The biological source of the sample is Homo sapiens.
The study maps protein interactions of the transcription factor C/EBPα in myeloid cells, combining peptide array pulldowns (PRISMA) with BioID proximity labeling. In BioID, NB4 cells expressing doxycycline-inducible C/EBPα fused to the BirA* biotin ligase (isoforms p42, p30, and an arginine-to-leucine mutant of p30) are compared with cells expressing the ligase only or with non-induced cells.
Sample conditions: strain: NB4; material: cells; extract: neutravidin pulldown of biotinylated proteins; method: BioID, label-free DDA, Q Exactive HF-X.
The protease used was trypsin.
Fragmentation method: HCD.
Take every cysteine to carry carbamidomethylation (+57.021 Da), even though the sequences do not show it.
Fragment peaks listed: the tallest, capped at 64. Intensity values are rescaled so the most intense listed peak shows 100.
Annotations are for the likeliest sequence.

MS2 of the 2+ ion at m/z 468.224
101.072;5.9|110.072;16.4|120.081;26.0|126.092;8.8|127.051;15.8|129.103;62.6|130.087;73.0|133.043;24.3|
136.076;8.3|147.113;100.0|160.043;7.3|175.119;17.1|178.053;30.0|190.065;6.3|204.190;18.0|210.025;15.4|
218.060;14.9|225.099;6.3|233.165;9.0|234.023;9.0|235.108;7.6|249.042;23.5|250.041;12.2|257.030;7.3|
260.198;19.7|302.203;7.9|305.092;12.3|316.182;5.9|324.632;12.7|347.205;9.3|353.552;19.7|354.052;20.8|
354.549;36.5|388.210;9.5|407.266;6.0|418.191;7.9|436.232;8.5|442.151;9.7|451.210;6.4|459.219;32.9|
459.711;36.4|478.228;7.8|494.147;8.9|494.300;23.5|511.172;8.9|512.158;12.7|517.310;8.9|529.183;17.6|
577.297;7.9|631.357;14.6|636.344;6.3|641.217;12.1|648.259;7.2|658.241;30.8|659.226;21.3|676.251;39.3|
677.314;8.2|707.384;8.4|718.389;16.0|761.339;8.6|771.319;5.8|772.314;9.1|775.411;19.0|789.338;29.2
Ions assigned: y1 (147.113), y2 (260.198), y3 (407.266), y4 (494.300), b3 (442.151), b4 (529.183), b5 (676.251), b6 (789.338), y1-H2O (129.103), y1-NH3 (130.087), b4-H2O (511.172), b5-H2O (658.241), b6-H2O (771.319), a5 (648.259), a6 (761.339), parent-H2O++ (459.219), parent-NH3++ (459.711), int(SF) (235.108), immonium F (120.081)
Sequence: M(ox)FM(ox)SFLK [0.95]
Modifications: oxidation on M1 and oxidation on M3; Elemental formula: C43H66N8O11S2; Intensity explained: 49%; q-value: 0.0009; Protein: Transformation/transcription domain-associated protein (TRRAP, Q9Y4A5); Taxon: Homo sapiens